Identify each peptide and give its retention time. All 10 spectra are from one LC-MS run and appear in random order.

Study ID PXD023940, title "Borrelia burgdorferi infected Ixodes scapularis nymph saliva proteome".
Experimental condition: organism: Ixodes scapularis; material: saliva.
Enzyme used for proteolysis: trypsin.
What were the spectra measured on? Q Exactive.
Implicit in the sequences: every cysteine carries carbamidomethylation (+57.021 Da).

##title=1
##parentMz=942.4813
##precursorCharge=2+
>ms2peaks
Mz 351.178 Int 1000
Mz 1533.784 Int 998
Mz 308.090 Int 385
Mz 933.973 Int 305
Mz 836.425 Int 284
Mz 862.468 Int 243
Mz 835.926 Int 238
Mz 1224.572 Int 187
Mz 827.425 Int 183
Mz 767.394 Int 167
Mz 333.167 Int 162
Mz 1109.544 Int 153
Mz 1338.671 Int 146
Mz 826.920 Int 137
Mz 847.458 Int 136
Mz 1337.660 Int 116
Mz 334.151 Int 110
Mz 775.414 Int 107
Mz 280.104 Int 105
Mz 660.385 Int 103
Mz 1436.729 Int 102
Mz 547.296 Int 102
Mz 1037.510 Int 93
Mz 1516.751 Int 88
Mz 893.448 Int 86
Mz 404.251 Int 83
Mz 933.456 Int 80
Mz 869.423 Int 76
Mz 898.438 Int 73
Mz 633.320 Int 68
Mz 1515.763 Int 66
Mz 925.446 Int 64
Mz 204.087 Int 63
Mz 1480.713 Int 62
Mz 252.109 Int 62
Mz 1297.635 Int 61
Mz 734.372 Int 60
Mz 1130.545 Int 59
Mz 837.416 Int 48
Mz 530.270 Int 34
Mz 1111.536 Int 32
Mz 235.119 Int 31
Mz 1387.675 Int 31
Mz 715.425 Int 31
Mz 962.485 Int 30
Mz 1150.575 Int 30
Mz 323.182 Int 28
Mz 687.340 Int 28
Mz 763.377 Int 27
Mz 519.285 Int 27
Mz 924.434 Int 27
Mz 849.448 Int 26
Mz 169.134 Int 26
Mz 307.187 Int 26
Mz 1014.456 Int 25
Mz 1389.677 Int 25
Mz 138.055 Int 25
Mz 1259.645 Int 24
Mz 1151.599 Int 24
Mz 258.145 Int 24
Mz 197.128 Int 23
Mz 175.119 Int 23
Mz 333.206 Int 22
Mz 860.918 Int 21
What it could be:
#1 VNHPVIDFDLTNDKEK [0.99]
Fragment assignments:
ion	m/z
y3	404.251
y4	519.285
y5	633.320
y6	734.372
y7	847.458
y8	962.485
y9	1109.544
y10	1224.572
y11	1337.660
y12	1436.729
y13	1533.784
y13²⁺	767.394
y14²⁺	835.926
b3	351.178
b5	547.296
b6	660.385
b7	775.414
b9	1037.510
b10	1150.575
b13	1480.713
b15²⁺	869.423
y2-H2O	258.145
y13-H2O	1515.763
y13-NH3	1516.751
y14-H2O²⁺	826.920
b3-H2O	333.167
b3-NH3	334.151
b5-NH3	530.270
b15-NH3²⁺	860.918
a3	323.182
parent-NH3²⁺	933.973
internal PV-CO	169.134
internal PV	197.128
internal HP	235.119
internal NH	252.109
internal PVIDFD	687.340
y14-H2O²⁺ M+1	827.425
y14²⁺ M+1	836.425
y11 M+1	1338.671
tR = 65.5 min

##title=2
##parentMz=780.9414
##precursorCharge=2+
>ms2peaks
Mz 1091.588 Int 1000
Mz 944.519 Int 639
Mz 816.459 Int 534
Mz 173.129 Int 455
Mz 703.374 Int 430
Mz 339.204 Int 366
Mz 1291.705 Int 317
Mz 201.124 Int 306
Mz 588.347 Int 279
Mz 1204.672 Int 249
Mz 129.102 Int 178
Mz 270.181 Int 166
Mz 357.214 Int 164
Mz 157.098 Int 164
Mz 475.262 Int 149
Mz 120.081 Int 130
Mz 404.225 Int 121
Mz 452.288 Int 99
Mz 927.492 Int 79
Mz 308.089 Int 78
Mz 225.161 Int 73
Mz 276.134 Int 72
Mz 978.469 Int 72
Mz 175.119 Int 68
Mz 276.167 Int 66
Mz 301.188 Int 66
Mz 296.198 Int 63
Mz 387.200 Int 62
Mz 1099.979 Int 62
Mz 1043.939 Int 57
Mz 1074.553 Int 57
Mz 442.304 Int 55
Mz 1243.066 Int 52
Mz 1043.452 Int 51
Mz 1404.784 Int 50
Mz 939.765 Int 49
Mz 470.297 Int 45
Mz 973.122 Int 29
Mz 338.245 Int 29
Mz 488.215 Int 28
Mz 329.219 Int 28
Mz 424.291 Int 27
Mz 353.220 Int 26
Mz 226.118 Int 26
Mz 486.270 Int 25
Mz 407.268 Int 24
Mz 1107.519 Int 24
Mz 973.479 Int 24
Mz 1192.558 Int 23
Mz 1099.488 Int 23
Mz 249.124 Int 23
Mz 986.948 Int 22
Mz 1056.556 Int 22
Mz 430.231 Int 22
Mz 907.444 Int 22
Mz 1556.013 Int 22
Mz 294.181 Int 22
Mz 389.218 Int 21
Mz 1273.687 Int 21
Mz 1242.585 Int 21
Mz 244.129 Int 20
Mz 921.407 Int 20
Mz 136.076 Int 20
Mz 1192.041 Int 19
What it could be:
#1 GVLSLFQLDLAQTR [0.99]
Fragment assignments:
ion	m/z
y1	175.119
y2	276.167
y3	404.225
y4	475.262
y5	588.347
y6	703.374
y7	816.459
y8	944.519
y9	1091.588
y10	1204.672
y11	1291.705
y12	1404.784
b2	157.098
b3	270.181
b4	357.214
b5	470.297
y3-NH3	387.200
y8-NH3	927.492
y9-NH3	1074.553
y11-H2O	1273.687
b4-H2O	339.204
b5-H2O	452.288
a2	129.102
a4	329.219
a5	442.304
internal LS-CO	173.129
internal LS	201.124
internal FQ	276.134
internal LFQ	389.218
Imm-F	120.081
tR = 106.1 min

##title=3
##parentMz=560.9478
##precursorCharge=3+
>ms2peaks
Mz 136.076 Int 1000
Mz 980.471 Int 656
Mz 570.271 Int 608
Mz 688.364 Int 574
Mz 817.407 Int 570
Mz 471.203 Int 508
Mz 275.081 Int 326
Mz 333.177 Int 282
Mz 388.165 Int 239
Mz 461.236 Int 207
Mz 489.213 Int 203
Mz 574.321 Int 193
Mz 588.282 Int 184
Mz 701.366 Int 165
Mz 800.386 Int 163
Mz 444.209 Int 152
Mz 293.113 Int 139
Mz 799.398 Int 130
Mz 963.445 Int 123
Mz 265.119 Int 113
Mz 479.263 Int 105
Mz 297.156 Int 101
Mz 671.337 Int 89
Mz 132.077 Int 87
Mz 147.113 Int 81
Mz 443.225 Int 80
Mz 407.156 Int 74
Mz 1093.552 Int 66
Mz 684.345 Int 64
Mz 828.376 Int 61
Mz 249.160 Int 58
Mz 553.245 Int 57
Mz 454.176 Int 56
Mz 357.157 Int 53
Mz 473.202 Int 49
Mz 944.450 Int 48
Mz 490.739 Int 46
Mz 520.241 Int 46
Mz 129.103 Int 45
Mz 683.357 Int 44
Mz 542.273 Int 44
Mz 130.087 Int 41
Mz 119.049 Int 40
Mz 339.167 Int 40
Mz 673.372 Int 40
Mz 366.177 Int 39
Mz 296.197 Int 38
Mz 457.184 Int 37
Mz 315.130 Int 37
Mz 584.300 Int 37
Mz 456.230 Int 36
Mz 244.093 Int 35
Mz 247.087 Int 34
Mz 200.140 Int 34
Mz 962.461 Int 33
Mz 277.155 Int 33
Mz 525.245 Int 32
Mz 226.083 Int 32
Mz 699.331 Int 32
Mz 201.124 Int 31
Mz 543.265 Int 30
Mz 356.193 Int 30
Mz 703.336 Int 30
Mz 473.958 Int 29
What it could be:
#1 NCITVIYENLQGEK [0.99]
Fragment assignments:
ion	m/z
y1	147.113
y3	333.177
y4	461.236
y5	574.321
y6	688.364
y7	817.407
y8	980.471
y8²⁺	490.739
y9	1093.552
b2	275.081
b3	388.165
b4	489.213
b5	588.282
b6	701.366
y1-H2O	129.103
y1-NH3	130.087
y4-H2O	443.225
y4-NH3	444.209
y6-NH3	671.337
y7-H2O	799.398
y7-NH3	800.386
y8-H2O	962.461
y8-NH3	963.445
b4-H2O	471.203
b5-H2O	570.271
b6-H2O	683.357
b6-NH3	684.345
a2	247.087
a6	673.372
internal TV	201.124
internal EN-H2O	226.083
internal EN	244.093
internal IY-CO	249.160
internal YE-CO	265.119
internal IY	277.155
internal YE	293.113
internal QGE	315.130
internal NLQ	356.193
internal YEN	407.156
internal IYEN	520.241
Imm-Y	136.076
tR = 86.0 min

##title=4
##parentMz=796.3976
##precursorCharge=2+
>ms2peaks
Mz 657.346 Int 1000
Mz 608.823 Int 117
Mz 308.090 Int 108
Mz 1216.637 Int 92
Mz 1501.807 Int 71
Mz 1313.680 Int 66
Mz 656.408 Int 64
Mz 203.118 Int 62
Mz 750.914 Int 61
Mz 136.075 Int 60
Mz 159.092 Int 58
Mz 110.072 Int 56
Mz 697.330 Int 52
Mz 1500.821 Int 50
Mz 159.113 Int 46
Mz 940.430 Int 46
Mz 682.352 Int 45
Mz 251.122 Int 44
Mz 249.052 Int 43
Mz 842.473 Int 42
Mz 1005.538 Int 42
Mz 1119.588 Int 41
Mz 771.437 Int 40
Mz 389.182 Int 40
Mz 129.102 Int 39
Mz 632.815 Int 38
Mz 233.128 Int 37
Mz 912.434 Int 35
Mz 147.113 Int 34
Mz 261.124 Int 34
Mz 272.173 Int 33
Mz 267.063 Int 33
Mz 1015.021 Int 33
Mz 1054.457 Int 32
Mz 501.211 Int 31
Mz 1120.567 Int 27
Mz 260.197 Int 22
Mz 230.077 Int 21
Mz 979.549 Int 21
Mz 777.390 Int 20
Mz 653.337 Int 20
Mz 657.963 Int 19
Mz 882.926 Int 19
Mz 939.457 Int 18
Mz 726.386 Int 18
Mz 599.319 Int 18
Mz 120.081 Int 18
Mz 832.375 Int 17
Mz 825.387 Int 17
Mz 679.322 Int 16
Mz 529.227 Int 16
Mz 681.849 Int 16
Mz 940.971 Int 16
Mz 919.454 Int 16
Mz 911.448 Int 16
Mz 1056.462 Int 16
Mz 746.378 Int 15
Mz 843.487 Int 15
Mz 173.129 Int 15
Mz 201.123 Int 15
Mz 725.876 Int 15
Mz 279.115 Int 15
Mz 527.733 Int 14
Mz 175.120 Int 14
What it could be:
#1 FMPPNYADGLTLPR [0.99]
Fragment assignments:
ion	m/z
y1	175.120
y2	272.173
y6	656.408
y7	771.437
y8	842.473
y9	1005.538
y10	1119.588
y11	1216.637
y11²⁺	608.823
y12	1313.680
y12²⁺	657.346
b2	279.115
a2	251.122
Imm-F	120.081
Imm-Y	136.075
tR = 83.3 min

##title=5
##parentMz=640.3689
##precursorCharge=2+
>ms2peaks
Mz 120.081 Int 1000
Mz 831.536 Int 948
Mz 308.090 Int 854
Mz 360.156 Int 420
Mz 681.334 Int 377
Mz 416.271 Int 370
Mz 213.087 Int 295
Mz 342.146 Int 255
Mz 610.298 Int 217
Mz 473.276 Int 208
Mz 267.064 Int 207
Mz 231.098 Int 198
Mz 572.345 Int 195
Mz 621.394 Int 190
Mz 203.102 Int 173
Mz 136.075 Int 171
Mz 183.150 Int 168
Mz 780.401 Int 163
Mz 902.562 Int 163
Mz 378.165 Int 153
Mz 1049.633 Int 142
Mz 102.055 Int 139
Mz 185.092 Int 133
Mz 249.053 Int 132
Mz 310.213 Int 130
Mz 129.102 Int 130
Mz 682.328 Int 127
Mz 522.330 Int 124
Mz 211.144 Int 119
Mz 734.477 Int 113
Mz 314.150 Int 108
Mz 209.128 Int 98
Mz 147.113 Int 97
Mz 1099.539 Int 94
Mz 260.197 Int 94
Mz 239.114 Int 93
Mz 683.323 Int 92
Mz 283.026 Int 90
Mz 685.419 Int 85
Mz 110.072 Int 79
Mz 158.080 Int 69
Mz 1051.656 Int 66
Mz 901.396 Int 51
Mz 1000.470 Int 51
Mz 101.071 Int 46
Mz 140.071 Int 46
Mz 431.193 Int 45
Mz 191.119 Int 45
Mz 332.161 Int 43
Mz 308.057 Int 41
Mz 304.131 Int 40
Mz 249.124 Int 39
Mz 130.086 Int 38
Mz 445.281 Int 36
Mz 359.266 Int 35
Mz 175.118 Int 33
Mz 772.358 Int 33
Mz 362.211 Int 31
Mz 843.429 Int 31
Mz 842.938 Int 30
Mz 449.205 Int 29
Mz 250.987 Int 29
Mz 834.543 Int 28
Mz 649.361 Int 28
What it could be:
#1 ETFAPIVYVLK [0.99]
Fragment assignments:
ion	m/z
y1	147.113
y2	260.197
y3	359.266
y4	522.330
y5	621.394
y6	734.477
y7	831.536
y7²⁺	416.271
y8	902.562
y9	1049.633
b2	231.098
b3	378.165
b4	449.205
y1-H2O	129.102
y1-NH3	130.086
b2-H2O	213.087
b3-H2O	360.156
b4-H2O	431.193
a1	102.055
a2	203.102
internal PI-CO	183.150
internal PI	211.144
internal TF	249.124
internal PIV	310.213
internal PIVY	473.276
internal PIVYV	572.345
Imm-F	120.081
Imm-Y	136.075
tR = 95.5 min

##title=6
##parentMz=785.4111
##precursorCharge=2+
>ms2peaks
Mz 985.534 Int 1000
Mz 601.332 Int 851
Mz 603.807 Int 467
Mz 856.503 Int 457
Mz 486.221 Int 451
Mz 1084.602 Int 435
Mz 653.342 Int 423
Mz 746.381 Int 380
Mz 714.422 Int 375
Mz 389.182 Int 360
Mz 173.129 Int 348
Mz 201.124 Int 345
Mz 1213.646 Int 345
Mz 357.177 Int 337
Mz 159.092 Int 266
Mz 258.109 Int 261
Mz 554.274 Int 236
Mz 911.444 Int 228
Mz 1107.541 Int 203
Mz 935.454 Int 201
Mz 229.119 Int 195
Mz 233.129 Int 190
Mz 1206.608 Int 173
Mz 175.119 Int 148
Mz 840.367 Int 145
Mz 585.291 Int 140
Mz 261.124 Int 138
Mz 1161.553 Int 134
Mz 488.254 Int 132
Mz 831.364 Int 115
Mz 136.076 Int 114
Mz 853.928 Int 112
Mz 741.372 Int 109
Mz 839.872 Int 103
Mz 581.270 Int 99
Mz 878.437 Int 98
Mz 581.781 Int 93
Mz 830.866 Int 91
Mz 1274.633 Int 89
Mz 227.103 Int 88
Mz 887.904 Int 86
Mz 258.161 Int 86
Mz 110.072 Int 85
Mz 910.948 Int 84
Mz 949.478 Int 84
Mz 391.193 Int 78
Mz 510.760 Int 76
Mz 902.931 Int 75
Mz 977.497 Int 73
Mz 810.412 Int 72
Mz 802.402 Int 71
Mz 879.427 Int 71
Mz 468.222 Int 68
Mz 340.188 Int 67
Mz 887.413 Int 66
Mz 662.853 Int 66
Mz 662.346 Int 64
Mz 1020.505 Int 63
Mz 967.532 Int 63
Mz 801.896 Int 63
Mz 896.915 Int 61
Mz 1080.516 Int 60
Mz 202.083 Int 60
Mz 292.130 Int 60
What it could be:
#1 DLQEVEAALPITDR [0.99]
Fragment assignments:
ion	m/z
y1	175.119
y3	391.193
y5	601.332
y6	714.422
y9	985.534
y10	1084.602
y11	1213.646
b2	229.119
b3	357.177
b4	486.221
b5	585.291
y9-H2O	967.532
y12-H2O²⁺	662.346
a2	201.124
internal QE	258.109
y12-H2O²⁺ M+1	662.853
tR = 86.4 min

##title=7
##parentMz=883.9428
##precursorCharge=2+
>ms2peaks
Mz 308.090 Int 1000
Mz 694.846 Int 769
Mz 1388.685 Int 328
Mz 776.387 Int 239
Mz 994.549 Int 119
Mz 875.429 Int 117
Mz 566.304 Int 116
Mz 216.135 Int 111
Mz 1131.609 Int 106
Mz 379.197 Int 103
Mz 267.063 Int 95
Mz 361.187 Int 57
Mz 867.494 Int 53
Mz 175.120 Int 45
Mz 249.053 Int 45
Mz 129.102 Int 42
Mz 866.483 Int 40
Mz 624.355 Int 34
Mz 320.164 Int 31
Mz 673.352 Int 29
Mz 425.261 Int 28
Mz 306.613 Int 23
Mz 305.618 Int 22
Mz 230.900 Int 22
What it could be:
#1 SKYPCHQELAQHLR [0.99]
Fragment assignments:
ion	m/z
y1	175.120
y3	425.261
y5	624.355
y7	866.483
y8	994.549
y9	1131.609
y9²⁺	566.304
y11	1388.685
y11²⁺	694.846
y12²⁺	776.387
b2	216.135
b3	379.197
b3-H2O	361.187
parent-NH3²⁺	875.429
tR = 42.8 min

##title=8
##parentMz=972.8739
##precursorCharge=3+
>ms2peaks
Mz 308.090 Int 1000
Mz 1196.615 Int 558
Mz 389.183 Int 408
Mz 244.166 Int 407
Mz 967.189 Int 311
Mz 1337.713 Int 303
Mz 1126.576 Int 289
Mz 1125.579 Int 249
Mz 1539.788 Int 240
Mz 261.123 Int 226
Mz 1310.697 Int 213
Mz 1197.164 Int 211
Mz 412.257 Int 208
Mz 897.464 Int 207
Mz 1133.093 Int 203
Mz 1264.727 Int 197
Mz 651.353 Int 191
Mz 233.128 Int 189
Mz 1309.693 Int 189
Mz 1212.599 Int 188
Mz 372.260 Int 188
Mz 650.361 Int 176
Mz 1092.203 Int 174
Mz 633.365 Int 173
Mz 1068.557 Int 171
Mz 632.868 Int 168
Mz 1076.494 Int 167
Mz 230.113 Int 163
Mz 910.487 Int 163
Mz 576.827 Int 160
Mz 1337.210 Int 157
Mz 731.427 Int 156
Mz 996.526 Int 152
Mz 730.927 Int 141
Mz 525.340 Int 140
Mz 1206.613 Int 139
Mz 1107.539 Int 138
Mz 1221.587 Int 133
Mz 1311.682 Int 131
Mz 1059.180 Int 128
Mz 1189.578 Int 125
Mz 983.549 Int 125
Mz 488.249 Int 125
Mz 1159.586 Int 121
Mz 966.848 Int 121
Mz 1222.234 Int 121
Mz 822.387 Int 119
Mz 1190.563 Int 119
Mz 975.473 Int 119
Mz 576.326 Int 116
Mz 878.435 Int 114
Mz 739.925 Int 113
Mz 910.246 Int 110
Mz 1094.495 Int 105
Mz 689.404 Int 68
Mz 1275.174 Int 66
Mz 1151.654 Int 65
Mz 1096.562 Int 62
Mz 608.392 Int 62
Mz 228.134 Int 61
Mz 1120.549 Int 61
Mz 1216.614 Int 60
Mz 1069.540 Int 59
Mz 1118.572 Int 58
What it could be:
#1 LALNLKENSPALLTELAEVCEHVKPK [0.90]
Fragment assignments:
ion	m/z
y2	244.166
y3	372.260
y5	608.392
y7	897.464
y8	996.526
y9	1125.579
y10	1196.615
y11	1309.693
y13	1539.788
b4	412.257
b5	525.340
b9	983.549
b11	1151.654
b11²⁺	576.326
b12	1264.727
b12²⁺	632.868
b13²⁺	689.404
b14²⁺	739.925
b24²⁺	1337.210
y16-NH3²⁺	910.487
b14-H2O²⁺	730.927
b14-NH3²⁺	731.427
parent-H2O³⁺	966.848
parent-NH3³⁺	967.189
b11²⁺ M+1	576.827
b12²⁺ M+1	633.365
y9 M+1	1126.576
y11 M+1	1310.697
b24²⁺ M+1	1337.713
tR = 92.8 min

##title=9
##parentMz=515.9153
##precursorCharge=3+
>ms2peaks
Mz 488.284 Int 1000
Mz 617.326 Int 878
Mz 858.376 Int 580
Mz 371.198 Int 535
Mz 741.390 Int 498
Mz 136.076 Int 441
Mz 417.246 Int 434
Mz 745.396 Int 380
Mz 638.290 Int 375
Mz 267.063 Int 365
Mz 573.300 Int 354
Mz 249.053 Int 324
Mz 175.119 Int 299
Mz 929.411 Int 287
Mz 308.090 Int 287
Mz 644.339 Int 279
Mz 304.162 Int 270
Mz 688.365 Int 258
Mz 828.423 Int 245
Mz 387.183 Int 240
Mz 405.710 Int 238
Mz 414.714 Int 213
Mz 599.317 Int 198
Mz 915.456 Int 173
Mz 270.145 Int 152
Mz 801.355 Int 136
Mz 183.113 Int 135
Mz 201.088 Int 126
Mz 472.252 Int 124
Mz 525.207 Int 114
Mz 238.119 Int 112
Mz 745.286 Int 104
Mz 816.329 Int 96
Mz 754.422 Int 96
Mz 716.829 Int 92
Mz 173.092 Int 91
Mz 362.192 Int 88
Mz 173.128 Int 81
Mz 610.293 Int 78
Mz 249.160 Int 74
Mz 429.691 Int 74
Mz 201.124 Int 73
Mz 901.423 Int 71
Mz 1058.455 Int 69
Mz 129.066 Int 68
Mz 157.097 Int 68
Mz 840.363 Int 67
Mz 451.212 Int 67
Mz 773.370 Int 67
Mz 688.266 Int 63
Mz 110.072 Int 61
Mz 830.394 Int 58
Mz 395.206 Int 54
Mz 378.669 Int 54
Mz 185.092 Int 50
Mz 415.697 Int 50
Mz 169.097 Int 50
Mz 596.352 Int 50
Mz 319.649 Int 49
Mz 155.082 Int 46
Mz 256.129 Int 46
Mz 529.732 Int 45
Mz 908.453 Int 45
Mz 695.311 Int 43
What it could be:
#1 IGSHGGEYGAEALER [0.99]
Fragment assignments:
ion	m/z
y1	175.119
y2	304.162
y3	417.246
y4	488.284
y5	617.326
y6	688.365
y8	908.453
y14²⁺	716.829
b4	395.206
b7	638.290
b7²⁺	319.649
b8	801.355
b9	858.376
b9²⁺	429.691
b10	929.411
b11	1058.455
b11²⁺	529.732
y5-H2O	599.317
b9-H2O	840.363
a7	610.293
a10	901.423
parent²⁺	773.370
internal GA	129.066
internal AE-CO	173.092
internal AE	201.088
Imm-H	110.072
Imm-Y	136.076
tR = 49.0 min

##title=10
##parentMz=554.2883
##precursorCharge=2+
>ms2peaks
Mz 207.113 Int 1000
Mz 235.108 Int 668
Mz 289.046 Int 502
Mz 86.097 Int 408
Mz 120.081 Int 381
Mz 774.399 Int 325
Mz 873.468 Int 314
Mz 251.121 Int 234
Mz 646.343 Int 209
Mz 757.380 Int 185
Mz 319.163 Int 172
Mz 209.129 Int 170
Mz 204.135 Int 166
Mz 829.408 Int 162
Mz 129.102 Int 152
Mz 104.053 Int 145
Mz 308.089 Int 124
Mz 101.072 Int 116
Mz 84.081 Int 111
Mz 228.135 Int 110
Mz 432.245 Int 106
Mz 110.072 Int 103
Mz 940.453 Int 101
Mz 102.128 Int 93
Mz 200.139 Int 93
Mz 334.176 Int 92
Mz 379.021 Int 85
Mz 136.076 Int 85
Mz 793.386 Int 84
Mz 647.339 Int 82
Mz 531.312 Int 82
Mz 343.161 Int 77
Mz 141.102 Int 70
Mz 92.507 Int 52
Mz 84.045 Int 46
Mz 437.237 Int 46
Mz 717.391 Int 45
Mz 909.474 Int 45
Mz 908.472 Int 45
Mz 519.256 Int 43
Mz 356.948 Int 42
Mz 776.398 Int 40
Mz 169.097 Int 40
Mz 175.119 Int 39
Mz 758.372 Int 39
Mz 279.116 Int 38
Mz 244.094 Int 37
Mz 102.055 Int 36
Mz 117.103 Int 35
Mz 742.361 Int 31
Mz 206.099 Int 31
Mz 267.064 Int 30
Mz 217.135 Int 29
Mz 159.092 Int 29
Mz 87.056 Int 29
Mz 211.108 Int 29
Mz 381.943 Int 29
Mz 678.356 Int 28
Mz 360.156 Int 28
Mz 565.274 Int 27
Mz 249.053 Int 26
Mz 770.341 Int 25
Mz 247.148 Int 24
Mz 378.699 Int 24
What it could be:
#1 SFVQDVLDGK [0.99]
Fragment assignments:
ion	m/z
y2	204.135
y3	319.163
y4	432.245
y5	531.312
y6	646.343
y7	774.399
y8	873.468
y8²⁺	437.237
b2	235.108
b3	334.176
y1-H2O	129.102
y7-NH3	757.380
y7-H2O²⁺	378.699
a2	207.113
internal VQ-CO	200.139
internal VQ	228.135
internal QD	244.094
internal VQD	343.161
Imm-Q-NH3	84.045
Imm-K-NH3	84.081
Imm-L/I	86.097
Imm-Q	101.072
Imm-F	120.081
tR = 84.0 min